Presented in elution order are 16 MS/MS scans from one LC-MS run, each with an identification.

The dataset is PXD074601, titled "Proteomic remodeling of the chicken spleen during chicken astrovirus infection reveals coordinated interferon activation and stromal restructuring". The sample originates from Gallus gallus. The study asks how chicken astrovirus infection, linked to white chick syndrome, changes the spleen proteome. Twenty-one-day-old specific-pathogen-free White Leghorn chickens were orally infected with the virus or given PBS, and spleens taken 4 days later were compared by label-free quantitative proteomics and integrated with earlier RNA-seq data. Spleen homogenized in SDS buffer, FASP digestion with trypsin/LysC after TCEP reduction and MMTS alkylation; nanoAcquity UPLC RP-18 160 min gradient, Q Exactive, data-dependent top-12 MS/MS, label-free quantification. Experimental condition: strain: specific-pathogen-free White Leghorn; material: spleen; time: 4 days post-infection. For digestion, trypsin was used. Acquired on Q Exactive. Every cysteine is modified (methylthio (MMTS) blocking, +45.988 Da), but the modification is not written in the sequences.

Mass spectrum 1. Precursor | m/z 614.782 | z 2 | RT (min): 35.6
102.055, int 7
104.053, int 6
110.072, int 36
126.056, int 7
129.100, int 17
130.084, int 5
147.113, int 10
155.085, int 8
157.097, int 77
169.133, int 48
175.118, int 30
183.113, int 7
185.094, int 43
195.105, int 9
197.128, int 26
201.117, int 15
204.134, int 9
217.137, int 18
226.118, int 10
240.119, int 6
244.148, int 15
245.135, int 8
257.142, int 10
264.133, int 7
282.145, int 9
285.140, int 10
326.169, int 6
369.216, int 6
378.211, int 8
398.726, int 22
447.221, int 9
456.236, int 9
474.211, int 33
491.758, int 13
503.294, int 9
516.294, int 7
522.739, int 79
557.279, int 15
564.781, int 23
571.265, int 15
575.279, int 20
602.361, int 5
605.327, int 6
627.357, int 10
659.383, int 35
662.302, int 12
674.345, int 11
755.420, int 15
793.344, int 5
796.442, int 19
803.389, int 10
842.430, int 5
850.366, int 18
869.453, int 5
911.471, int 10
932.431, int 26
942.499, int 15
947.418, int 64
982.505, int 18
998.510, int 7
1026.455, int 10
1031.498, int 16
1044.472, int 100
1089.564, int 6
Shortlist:
1. SPPPGMGMGQNR: 99%
Chemical formula: C49H81N17O16S2; Matched intensity: 43%
Explained peaks: 1044.472 (y10) | 522.739 (y10²⁺) | 157.097 (a2) | 947.418 (y9) | 185.094 (b2) | 474.211 (y9²⁺) | 175.118 (y1) | 850.366 (y8) | 571.265 (y11²⁺) | 662.302 (y6) | 282.145 (b3) | 264.133 (b3-H2O) | 104.053 (imm(M)) | 793.344 (y7)

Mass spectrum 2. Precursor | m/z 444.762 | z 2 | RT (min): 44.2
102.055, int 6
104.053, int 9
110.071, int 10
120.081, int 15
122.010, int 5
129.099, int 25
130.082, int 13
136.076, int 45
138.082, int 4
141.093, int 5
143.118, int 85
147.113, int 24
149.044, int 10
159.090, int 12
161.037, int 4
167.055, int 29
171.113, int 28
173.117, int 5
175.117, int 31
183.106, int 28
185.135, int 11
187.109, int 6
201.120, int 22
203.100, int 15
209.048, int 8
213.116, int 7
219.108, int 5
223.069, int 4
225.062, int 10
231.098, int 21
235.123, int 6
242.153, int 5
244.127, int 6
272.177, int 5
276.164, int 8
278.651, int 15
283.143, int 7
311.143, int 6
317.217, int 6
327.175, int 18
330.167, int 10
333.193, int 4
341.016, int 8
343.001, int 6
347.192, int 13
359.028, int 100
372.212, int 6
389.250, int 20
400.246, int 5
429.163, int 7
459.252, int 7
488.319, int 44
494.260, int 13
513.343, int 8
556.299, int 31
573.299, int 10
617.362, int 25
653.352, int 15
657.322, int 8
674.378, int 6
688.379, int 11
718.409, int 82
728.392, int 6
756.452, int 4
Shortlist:
1. AVTEVLTR: 99%
Chemical formula: C38H69N11O13; Matched intensity: 33%
Explained peaks: 143.118 (a2) | 718.409 (y6) | 488.319 (y4) | 175.117 (y1) | 171.113 (b2) | 617.362 (y5) | 389.250 (y3) | 330.167 (internal-VTE) | 276.164 (y2) | 102.055 (imm(E))

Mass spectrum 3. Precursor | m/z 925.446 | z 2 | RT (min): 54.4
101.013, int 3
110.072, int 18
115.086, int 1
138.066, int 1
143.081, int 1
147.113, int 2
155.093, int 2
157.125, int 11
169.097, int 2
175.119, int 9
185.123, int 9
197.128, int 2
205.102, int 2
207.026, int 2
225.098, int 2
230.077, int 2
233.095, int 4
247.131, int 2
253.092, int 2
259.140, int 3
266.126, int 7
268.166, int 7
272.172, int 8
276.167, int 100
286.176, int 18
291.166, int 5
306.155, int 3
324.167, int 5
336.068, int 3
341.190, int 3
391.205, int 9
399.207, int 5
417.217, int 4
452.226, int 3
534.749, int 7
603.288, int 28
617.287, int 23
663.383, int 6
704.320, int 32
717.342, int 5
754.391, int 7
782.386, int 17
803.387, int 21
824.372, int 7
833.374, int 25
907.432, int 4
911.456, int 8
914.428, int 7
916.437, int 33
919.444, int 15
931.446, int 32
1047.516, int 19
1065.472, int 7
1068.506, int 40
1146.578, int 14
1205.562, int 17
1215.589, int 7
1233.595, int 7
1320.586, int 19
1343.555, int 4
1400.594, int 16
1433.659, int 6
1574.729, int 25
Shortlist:
1. ALTMLDHHQVSPEDTR: 99%
Chemical formula: C77H124N24O27S; Matched intensity: 79%
Explained peaks: 276.167 (y2) | 1068.506 (y9) | 916.437 (prec-H2O²⁺) | 931.446 (y8) | 704.320 (y6) | 603.288 (y10²⁺) | 1574.729 (b14) | 617.287 (y5) | 803.387 (y7) | 1320.586 (y11) | 1047.516 (b9) | 110.072 (imm(H)) | 286.176 (b3) | 1205.562 (y10) | 782.386 (b7) | 919.444 (b8) | 1146.578 (b10) | 175.119 (y1) | 266.126 (internal-HQ) | 1233.595 (b11) | 914.428 (y8-NH3) | 1215.589 (b11-H2O) | 754.391 (a7) | 824.372 (y14-H2O²⁺) | 268.166 (b3-H2O) | 1433.659 (y12) | 717.342 (y12²⁺) | 399.207 (b4-H2O) | 233.095 (internal-TM) | 417.217 (b4) | 452.226 (internal-HQVS) | 259.140 (y2-NH3) | 205.102 (internal-TM-CO) | 225.098 (internal-DH-CO) | 253.092 (internal-DH)

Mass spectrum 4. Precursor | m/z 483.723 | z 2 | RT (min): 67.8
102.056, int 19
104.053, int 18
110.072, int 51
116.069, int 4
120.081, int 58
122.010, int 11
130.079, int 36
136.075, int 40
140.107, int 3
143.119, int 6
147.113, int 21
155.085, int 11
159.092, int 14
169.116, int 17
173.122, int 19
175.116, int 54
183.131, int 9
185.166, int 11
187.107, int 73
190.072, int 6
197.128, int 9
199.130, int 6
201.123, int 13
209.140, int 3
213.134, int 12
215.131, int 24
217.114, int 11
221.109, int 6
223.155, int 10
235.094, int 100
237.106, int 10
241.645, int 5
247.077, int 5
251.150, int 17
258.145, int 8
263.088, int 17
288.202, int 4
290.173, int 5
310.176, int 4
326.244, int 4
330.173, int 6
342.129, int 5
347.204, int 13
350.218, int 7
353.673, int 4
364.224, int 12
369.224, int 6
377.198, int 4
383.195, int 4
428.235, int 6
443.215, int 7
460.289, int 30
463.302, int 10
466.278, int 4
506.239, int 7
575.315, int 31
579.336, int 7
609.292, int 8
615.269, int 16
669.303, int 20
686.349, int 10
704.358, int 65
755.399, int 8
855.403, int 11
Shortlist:
1. CLEDLTAR: 99%
Chemical formula: C38H67N11O14S2; Matched intensity: 29%
Explained peaks: 235.094 (a2) | 704.358 (y6) | 575.315 (y5) | 460.289 (y4) | 102.056 (imm(E)) | 263.088 (b2) | 347.204 (y3) | 122.010 (a1) | 686.349 (y6-H2O) | 330.173 (y3-NH3)

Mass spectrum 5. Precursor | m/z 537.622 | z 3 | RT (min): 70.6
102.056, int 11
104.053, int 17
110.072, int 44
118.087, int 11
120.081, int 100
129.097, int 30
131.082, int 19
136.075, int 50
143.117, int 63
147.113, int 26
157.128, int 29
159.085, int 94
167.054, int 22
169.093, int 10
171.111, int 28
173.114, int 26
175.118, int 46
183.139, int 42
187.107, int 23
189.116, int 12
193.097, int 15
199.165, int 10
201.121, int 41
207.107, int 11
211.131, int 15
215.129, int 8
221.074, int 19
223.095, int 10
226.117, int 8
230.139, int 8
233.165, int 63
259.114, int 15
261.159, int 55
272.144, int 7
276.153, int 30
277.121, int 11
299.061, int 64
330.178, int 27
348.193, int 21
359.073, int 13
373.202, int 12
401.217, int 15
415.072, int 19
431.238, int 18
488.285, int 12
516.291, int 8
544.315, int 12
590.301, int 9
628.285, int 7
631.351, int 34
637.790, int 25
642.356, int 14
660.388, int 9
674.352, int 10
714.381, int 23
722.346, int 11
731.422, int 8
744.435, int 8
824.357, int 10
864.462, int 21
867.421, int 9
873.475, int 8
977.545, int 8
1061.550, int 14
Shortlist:
1. LADLHSTEISLQQR: 90%
Chemical formula: C68H115N21O24; Matched intensity: 14%
Explained peaks: 175.118 (y1) | 110.072 (imm(H)) | 631.351 (y5) | 431.238 (y3) | 1061.550 (y9) | 544.315 (y4) | 102.056 (imm(E)) | 867.421 (b8) | 873.475 (y7) | 744.435 (y6)

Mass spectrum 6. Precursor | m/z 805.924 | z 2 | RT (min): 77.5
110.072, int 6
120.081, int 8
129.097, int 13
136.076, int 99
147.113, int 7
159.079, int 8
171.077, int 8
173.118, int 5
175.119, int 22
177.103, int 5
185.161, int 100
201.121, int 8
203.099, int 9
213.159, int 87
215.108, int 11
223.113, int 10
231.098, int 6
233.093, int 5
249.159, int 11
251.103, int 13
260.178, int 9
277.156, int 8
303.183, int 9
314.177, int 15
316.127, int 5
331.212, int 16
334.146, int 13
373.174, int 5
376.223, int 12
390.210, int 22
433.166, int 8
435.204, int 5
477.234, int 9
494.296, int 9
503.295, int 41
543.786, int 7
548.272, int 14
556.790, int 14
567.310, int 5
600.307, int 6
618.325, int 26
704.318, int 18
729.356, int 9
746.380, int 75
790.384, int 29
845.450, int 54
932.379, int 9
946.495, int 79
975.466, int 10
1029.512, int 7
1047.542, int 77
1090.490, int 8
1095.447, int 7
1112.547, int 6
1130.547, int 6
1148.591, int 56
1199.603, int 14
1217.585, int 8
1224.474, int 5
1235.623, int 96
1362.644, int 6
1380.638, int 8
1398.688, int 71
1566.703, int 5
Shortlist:
1. VLYSTTTVQDLSQR: 99%
Chemical formula: C69H115N19O25; Matched intensity: 64%
Explained peaks: 136.076 (imm(Y)) | 1235.623 (y11) | 213.159 (b2) | 946.495 (y8) | 1047.542 (y9) | 746.380 (y6) | 1398.688 (y12) | 1148.591 (y10) | 845.450 (y7) | 503.295 (y4) | 618.325 (y5) | 175.119 (y1) | 390.210 (y3) | 251.103 (internal-YS) | 376.223 (b3) | 249.159 (internal-LY-CO) | 729.356 (y6-NH3) | 277.156 (internal-LY) | 600.307 (y5-H2O) | 233.093 (internal-YS-H2O)

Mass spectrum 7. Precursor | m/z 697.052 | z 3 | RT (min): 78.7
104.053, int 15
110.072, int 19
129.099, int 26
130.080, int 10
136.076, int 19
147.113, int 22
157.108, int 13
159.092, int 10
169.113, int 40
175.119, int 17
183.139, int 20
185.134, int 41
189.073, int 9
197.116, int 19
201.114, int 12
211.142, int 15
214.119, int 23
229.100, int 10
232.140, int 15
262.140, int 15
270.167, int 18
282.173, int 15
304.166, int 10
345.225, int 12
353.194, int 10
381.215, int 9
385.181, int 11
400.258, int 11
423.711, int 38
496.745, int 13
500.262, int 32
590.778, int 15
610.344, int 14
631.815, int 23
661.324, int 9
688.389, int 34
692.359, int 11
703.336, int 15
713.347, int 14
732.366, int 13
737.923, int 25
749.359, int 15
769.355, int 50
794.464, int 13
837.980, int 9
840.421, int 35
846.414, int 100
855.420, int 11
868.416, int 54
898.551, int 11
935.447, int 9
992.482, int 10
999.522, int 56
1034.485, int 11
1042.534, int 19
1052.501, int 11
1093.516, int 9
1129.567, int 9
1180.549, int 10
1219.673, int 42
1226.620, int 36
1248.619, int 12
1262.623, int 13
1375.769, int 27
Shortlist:
1. VNNSSLVGVGYTQTLRPGVK: 90%
Chemical formula: C91H153N27O29; Matched intensity: 21%
Explained peaks: 1219.673 (y11) | 688.389 (y13²⁺) | 1375.769 (y13) | 737.923 (y14²⁺) | 214.119 (b2) | 147.113 (y1) | 136.076 (imm(Y)) | 270.167 (y5-NH3²⁺) | 610.344 (y11²⁺) | 794.464 (y15²⁺) | 400.258 (y4) | 898.551 (y8) | 837.980 (y16²⁺)

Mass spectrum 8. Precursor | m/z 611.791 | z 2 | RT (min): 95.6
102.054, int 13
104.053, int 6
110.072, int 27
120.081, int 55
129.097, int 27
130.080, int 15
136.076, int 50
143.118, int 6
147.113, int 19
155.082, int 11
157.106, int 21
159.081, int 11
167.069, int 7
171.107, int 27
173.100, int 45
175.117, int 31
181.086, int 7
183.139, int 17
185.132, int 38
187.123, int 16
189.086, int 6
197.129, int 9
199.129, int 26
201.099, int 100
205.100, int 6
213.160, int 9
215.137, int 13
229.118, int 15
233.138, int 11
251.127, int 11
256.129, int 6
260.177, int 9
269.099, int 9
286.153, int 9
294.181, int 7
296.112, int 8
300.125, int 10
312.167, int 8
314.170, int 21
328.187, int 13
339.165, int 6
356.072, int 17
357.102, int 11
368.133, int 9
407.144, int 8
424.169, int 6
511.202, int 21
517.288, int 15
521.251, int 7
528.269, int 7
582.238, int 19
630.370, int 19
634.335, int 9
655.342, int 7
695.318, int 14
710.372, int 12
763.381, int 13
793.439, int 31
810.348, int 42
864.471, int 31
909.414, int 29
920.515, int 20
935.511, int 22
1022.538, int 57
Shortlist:
1. AEIVDIASQCK: 90%
Chemical formula: C50H87N13O18S2; Matched intensity: 18%
Explained peaks: 810.348 (y7) | 909.414 (y8) | 314.170 (b3) | 511.202 (y4) | 147.113 (y1) | 582.238 (y5) | 695.318 (y6) | 102.054 (imm(E)) | 296.112 (y2) | 407.144 (y3-NH3) | 528.269 (b5) | 339.165 (y6-H2O²⁺) | 424.169 (y3)
Likely interfering peptide: TPSAAYLWVGR [z=2] - 517.288 (y4) | 630.370 (y5) | 793.439 (y6) | 864.471 (y7) | 935.511 (y8) | 1022.538 (y9)

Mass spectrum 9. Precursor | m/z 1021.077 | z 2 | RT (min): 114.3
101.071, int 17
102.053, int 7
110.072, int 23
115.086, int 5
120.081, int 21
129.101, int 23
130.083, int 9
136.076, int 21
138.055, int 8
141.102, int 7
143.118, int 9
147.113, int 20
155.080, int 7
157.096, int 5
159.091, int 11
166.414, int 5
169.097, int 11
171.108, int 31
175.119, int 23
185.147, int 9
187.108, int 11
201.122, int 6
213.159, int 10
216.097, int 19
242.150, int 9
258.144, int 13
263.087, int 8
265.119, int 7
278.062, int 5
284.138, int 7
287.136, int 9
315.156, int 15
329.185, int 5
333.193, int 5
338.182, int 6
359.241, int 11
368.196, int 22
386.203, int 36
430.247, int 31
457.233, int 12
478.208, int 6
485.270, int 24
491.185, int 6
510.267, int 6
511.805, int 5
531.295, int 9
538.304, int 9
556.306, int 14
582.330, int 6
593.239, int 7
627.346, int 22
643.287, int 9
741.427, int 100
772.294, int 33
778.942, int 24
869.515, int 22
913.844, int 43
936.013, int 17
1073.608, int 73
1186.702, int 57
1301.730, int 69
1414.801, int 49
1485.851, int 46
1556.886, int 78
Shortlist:
1. VASQVAALDLGFKPGVEAIR: 99%
Chemical formula: C92H153N25O27; Matched intensity: 69%
Explained peaks: 741.427 (y7) | 1556.886 (y15) | 1073.608 (y10) | 1301.730 (y12) | 1186.702 (y11) | 1414.801 (y13) | 1485.851 (y14) | 386.203 (b4) | 430.247 (internal-GFKP) | 485.270 (b5) | 778.942 (y15²⁺) | 175.119 (y1) | 129.101 (internal-GV-CO) | 368.196 (b4-H2O) | 627.346 (b7) | 869.515 (y8) | 120.081 (imm(F)) | 216.097 (internal-SQ) | 101.071 (imm(Q)) | 936.013 (y18²⁺) | 556.306 (b6) | 258.144 (b3) | 359.241 (y3) | 287.136 (internal-ASQ) | 242.150 (internal-VAA) | 143.118 (a2) | 538.304 (b6-H2O) | 155.080 (internal-PG) | 157.096 (internal-GV) | 333.193 (internal-GFK)

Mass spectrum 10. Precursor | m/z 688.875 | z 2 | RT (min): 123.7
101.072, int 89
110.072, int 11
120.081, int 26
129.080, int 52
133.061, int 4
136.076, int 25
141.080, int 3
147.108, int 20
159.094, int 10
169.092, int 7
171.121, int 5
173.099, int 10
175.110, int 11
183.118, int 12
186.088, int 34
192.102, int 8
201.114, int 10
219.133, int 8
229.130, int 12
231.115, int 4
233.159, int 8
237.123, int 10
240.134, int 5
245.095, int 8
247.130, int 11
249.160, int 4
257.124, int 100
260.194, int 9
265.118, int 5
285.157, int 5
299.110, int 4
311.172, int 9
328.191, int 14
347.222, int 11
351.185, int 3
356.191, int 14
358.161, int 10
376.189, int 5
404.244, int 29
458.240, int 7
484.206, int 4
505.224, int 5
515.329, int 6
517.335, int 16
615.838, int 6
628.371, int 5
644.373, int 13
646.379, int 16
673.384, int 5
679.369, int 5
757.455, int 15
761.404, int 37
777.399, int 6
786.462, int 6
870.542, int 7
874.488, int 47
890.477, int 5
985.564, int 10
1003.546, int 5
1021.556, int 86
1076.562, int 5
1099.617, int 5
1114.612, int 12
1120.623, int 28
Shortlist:
1. AGQVFLDELGSLK: 99%
Chemical formula: C62H101N15O20; Matched intensity: 56%
Explained peaks: 257.124 (b3) | 101.072 (a2) | 1021.556 (y9) | 874.488 (y8) | 761.404 (y7) | 186.088 (internal-GQ) | 1120.623 (y10) | 120.081 (imm(F)) | 646.379 (y6) | 517.335 (y5) | 356.191 (b4) | 229.130 (a3) | 358.161 (internal-LDE) | 260.194 (y2) | 615.838 (y11-H2O²⁺) | 1003.546 (y9-H2O) | 285.157 (internal-GQV) | 628.371 (y6-H2O) | 376.189 (internal-FLD)

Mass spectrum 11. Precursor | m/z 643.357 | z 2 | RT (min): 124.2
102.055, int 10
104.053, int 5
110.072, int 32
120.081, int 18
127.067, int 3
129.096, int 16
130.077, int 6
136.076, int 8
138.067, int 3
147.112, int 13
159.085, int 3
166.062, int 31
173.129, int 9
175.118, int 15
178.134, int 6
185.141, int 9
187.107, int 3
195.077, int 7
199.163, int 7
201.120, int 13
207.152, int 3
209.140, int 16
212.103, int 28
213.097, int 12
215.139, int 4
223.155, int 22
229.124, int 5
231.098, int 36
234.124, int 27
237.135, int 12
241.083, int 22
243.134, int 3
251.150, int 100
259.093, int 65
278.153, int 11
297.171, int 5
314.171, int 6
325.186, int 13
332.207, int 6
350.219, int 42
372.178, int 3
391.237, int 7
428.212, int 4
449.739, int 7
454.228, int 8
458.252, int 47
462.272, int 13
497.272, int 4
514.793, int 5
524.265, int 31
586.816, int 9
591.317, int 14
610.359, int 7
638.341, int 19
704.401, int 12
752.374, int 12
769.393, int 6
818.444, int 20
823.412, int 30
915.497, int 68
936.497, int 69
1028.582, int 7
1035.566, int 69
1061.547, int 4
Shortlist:
1. LHVLALDMFAR: 99%
Chemical formula: C59H96N16O14S; Matched intensity: 43%
Explained peaks: 251.150 (b2) | 1035.566 (y9) | 936.497 (y8) | 350.219 (b3) | 110.072 (imm(H)) | 524.265 (y4) | 823.412 (y7) | 223.155 (a2) | 120.081 (imm(F)) | 209.140 (internal-HV-CO) | 175.118 (y1) | 752.374 (y6) | 237.135 (internal-HV) | 586.816 (y10²⁺) | 332.207 (b3-H2O) | 104.053 (imm(M))
Likely interfering peptide: EELPNIEALMK [z=2] - 147.112 (y1) | 259.093 (b2) | 278.153 (y2) | 372.178 (b3) | 391.237 (y3) | 462.272 (y4) | 591.317 (y5) | 704.401 (y6) | 818.444 (y7) | 915.497 (y8) | 1028.582 (y9)

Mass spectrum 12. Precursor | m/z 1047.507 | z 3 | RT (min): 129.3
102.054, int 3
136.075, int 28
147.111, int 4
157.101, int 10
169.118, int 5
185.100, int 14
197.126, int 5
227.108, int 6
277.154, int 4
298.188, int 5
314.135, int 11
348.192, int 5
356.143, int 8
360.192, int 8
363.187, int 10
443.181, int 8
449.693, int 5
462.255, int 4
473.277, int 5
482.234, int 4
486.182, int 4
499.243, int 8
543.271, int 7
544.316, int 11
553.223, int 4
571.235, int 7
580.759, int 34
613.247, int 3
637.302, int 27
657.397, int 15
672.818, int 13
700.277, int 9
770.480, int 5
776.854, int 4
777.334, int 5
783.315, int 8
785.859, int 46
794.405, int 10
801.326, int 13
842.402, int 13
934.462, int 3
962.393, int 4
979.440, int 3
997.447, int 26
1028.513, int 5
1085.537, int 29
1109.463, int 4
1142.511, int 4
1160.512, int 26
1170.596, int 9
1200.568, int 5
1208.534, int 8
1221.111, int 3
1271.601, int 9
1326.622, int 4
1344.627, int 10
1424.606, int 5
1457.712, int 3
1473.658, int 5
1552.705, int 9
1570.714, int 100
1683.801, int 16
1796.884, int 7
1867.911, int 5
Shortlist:
1. SPEEGAETPVYLALLPSDADGPHGQFVSEK: 85%
2. PSEEGAETPVYLALLPSDADGPHGQFVSEK: 15%
These differ by one swap of neighbours.
Chemical formula: C139H210N34O49; Matched intensity: 76%
Explained peaks, assuming the first: 1570.714 (y15) | 785.859 (y15²⁺) | 1085.537 (y10) | 136.075 (imm(Y)) | 997.447 (b10) | 1160.512 (b11) | 1683.801 (y16) | 657.397 (internal-PVYLAL) | 842.402 (y16²⁺) | 801.326 (b8) | 544.316 (internal-PVYLA) | 314.135 (b3) | 794.405 (y7) | 363.187 (y3) | 1344.627 (b13) | 700.277 (b7) | 1271.601 (y12) | 1552.705 (y15-H2O) | 1170.596 (y22²⁺) | 443.181 (b4) | 356.143 (internal-PEE) | 783.315 (b8-H2O) | 360.192 (y6-H2O²⁺) | 571.235 (b6) | 543.271 (y10²⁺) | 1796.884 (y17) | 348.192 (internal-YLA) | 1867.911 (y18) | 1473.658 (y14) | 1028.513 (y9) | 1200.568 (y11) | 197.126 (internal-PV) | 473.277 (internal-PVYL) | 553.223 (b6-H2O) | 486.182 (internal-PSDAD) | 277.154 (internal-YL) | 147.111 (y1) | 776.854 (y15-H2O²⁺) | 462.255 (y4) | 1326.622 (b13-H2O) | 934.462 (y18²⁺) | 102.054 (imm(E)) | 1221.111 (y23²⁺) | 979.440 (b10-H2O) | 1457.712 (b14) | 613.247 (internal-PEEGAE)

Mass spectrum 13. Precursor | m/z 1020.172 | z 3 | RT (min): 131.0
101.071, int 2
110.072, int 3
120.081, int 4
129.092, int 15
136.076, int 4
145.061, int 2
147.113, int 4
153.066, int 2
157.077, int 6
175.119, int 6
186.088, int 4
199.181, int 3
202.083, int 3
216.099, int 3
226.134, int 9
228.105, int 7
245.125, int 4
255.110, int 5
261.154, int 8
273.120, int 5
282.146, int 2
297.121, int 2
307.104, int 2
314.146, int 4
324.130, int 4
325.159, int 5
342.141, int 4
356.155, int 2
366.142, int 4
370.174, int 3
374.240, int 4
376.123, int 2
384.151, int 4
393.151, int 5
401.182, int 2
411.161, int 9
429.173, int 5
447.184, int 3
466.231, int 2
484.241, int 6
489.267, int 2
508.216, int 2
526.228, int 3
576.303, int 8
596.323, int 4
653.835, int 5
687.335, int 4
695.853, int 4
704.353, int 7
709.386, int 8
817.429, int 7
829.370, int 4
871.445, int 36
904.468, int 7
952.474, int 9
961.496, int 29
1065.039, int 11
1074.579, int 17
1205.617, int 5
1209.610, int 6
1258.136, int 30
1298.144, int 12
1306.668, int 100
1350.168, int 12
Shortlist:
1. AGGSSSPPSTTPKPGSQLDTMLGSLQSDLNK: 99%
Chemical formula: C127H212N36O49S; Matched intensity: 69%
Explained peaks: 1306.668 (y12) | 1258.136 (y24²⁺) | 961.496 (y9) | 1074.579 (y10) | 1298.144 (y25-NH3²⁺) | 1350.168 (y26²⁺) | 1065.039 (y20²⁺) | 952.474 (y18²⁺) | 576.303 (y5) | 261.154 (y2) | 704.353 (y6) | 817.429 (y7) | 904.468 (y8) | 1209.610 (y23²⁺) | 484.241 (internal-PPSTT) | 1205.617 (y11) | 429.173 (b6-H2O) | 255.110 (b4-H2O) | 273.120 (b4) | 653.835 (y12²⁺) | 245.125 (a4) | 342.141 (b5-H2O) | 374.240 (y3) | 186.088 (b3) | 687.335 (y6-NH3) | 829.370 (b10) | 147.113 (y1) | 447.184 (b6) | 216.099 (internal-SQ) | 202.083 (internal-GGS) | 526.228 (b7-H2O) | 370.174 (internal-PGSQ) | 282.146 (internal-SPP) | 101.071 (a2) | 145.061 (internal-GS) | 489.267 (y4)

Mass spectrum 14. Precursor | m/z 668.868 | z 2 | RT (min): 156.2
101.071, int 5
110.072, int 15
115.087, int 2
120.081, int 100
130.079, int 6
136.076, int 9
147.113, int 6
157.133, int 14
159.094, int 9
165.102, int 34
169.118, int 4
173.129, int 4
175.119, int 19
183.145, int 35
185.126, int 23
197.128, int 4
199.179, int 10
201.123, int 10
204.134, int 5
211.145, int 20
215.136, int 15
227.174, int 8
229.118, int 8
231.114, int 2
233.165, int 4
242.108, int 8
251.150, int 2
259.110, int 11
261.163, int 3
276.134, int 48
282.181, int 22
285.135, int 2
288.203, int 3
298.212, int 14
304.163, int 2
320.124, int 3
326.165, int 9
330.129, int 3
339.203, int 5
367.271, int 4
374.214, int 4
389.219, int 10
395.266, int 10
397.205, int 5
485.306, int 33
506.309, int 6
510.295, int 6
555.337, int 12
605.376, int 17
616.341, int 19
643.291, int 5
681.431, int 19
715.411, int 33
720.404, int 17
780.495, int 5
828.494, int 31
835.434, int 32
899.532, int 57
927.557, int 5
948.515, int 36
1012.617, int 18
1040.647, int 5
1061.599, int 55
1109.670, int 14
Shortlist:
1. FQLLDDVFALR: 99%
Chemical formula: C63H97N15O17; Matched intensity: 37%
Explained peaks: 120.081 (imm(F)) | 1061.599 (y9) | 276.134 (b2) | 948.515 (y8) | 835.434 (y7) | 175.119 (y1) | 605.376 (y5) | 720.404 (y6) | 259.110 (b2-NH3) | 389.219 (b3) | 506.309 (y4) | 101.071 (imm(Q)) | 288.203 (y2) | 330.129 (internal-DDV)
Likely interfering peptide: IDPLALVQAIER [z=2] - 229.118 (b2) | 304.163 (y2) | 510.295 (b5) | 616.341 (y5) | 715.411 (y6) | 828.494 (y7) | 899.532 (y8) | 1012.617 (y9) | 1109.670 (y10)

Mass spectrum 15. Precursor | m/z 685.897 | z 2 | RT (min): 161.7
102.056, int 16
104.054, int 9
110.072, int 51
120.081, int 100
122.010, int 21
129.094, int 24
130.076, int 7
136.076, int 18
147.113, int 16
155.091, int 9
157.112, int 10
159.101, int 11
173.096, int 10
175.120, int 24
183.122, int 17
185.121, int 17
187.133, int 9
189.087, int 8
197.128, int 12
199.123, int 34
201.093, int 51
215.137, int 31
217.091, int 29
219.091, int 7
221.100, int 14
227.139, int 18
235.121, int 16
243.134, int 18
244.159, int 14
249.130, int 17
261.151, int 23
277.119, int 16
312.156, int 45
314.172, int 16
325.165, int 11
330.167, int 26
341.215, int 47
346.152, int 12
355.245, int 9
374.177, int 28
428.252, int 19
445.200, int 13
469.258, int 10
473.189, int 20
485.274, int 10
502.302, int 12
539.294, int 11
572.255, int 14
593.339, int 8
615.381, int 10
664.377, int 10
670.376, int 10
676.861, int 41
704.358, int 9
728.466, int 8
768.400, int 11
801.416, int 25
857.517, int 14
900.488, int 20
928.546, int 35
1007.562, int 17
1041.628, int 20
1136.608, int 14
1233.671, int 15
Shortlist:
1. DTILAELLQINK: 99%
Chemical formula: C61H107N15O20; Matched intensity: 20%
Explained peaks: 312.156 (b3-H2O) | 928.546 (y8) | 330.167 (b3) | 261.151 (y2) | 1041.628 (y9) | 147.113 (y1) | 102.056 (imm(E)) | 857.517 (y7) | 502.302 (y4) | 615.381 (y5) | 485.274 (y4-NH3) | 189.087 (a2) | 728.466 (y6)

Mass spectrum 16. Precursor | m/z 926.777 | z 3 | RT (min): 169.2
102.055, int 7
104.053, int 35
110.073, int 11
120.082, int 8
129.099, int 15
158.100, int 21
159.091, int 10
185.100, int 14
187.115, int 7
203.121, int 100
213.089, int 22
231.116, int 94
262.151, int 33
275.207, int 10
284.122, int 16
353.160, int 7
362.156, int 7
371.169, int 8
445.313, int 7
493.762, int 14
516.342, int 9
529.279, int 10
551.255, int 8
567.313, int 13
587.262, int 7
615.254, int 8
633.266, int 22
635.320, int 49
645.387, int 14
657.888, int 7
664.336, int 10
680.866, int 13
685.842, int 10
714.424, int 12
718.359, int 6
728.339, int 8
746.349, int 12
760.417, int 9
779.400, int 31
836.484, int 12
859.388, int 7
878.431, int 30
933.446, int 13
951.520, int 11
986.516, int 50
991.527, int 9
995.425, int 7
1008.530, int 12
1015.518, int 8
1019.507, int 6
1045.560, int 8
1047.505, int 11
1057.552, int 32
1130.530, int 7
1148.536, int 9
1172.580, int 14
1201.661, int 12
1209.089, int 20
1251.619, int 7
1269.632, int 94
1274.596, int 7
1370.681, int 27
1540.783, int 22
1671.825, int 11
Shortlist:
1. MVMPSWFDLMGLTPDAPEDEAGIKK: 99%
Chemical formula: C124H192N28O38S3; Matched intensity: 65%
Explained peaks: 203.121 (a2) | 231.116 (b2) | 1269.632 (y12) | 986.516 (y9) | 635.320 (y12²⁺) | 104.053 (imm(M)) | 1057.552 (y10) | 1370.681 (y13) | 213.089 (internal-PD) | 633.266 (internal-PSWFD) | 1540.783 (y15) | 1209.089 (y22²⁺) | 284.122 (internal-PDA) | 493.762 (y9²⁺) | 645.387 (y6) | 1172.580 (y11) | 746.349 (internal-PSWFDL) | 1671.825 (y16) | 275.207 (y2) | 685.842 (y13²⁺) | 529.279 (y10²⁺) | 159.091 (imm(W)) | 760.417 (y7) | 371.169 (internal-PSW) | 120.082 (imm(F)) | 353.160 (internal-PSW-H2O) | 362.156 (b3) | 445.313 (y4) | 1251.619 (y12-H2O) | 102.055 (imm(E))